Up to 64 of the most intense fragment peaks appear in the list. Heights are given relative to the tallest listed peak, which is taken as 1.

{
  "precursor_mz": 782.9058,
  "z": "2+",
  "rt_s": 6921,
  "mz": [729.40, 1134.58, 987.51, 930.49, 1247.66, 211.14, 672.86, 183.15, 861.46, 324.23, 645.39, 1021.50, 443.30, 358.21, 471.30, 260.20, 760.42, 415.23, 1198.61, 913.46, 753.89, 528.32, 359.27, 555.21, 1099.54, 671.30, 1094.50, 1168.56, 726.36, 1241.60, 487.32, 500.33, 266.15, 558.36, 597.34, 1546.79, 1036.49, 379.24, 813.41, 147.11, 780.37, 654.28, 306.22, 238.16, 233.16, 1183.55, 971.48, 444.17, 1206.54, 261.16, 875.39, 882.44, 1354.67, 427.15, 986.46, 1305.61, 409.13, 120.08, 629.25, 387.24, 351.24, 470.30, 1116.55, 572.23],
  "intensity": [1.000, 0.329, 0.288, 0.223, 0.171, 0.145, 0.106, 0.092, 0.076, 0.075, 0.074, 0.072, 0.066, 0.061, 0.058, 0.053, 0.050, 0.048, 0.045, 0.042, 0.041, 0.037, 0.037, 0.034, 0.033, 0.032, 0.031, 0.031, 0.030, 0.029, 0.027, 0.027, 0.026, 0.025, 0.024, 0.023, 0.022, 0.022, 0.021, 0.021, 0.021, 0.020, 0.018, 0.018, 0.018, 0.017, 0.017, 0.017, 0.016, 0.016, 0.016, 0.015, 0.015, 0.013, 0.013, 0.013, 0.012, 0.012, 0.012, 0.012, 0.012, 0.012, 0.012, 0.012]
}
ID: no reliable match
Neutral mass: 1563.797 Da

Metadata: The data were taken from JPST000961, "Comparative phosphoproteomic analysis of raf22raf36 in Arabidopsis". The specimen is from Arabidopsis thaliana. The digesting enzyme was trypsin. Analysis was carried out on TripleTOF 5600.